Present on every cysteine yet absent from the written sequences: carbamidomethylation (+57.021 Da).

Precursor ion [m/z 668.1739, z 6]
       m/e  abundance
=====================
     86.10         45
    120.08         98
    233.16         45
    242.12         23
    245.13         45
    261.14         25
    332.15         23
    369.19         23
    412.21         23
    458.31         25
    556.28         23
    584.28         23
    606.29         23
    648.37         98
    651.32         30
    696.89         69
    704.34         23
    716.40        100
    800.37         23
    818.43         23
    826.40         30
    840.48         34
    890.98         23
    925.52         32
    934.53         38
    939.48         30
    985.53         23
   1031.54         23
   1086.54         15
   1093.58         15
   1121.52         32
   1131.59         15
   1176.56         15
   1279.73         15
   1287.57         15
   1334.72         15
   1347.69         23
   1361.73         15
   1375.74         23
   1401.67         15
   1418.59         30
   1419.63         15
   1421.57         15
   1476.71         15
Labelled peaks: 716.40 is y6 | 648.37 is y10 2+ | 696.89 is y11 2+ +P | 840.48 is y14 2+ +SLS | 890.98 is y15 2+ +T | 651.32 is b5 | 1121.52 is b9 | 1347.69 is b11 +LL | 1476.71 is b12 +E | 1375.74 is y11-NH3 | 233.16 is a2 | 245.13 is internal-FP | 86.10 is imm L/I | 120.08 is imm F
ID: LFDQFFGEHLLESDLFPTSTSLSPFYLRPPSFLR
ID confidence: 90%
Calculated mass: 4003.0196 Da
Precursor error: -5.0 ppm
Cleavages seen: 9 of 33
Protein's organism: Homo sapiens
Precursor neutral mass: 4003.000 Da
Order not fixed by the main ion series: L1-F5, F6-H9, S13-S19, S21-S23, F25-R28, P29-R34

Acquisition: Material from Homo sapiens was analysed. Cleavage enzyme: trypsin. Data were collected on TripleTOF 5600.